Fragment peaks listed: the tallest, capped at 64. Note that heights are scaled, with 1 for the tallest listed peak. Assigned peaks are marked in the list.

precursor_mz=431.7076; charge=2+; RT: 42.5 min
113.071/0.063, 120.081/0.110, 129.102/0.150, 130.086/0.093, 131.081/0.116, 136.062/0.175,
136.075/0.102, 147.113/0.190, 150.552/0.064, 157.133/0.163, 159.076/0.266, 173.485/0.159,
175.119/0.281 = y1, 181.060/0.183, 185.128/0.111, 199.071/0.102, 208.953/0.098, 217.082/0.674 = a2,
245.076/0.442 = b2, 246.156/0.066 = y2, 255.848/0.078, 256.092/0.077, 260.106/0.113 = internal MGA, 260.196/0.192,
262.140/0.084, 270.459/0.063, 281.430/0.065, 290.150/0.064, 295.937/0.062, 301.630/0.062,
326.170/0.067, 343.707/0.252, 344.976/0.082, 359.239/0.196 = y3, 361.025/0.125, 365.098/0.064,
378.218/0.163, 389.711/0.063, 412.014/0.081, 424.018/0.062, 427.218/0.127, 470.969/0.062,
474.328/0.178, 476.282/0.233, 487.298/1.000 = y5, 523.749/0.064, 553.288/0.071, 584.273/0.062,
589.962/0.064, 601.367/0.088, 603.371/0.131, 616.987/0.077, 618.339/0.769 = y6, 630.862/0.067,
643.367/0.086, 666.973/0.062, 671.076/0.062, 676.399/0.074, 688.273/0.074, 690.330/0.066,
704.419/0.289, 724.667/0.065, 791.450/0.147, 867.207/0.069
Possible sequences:
- DEMGALAR	99%
Formula: C34H59N11O13S; Explained intensity: 37%; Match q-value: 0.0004; Protein: Alanine--tRNA ligase (CHLRE_02g143200v5, A0A2K3E3Y9); Position in protein: 1017-1024; Protein's organism: Chlamydomonas reinhardtii; Residues the ladder does not order: D1-E2, G4-A5
Probably mixed in: ASTETLLK/2 at m/z 431.75, with y1 147.113, b2 159.076, y2 260.196, y4 474.328, y5 603.371, y6 704.419, y7 791.450

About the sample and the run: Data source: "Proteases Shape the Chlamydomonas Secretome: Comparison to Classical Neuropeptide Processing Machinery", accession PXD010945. Taxonomy: Chlamydomonas reinhardtii. The sample: material: soluble secretome of mating gametes; extract: SDS-PAGE gel slice, tryptic digest. The digest was prepared with trypsin. Instrument of acquisition: Orbitrap Fusion.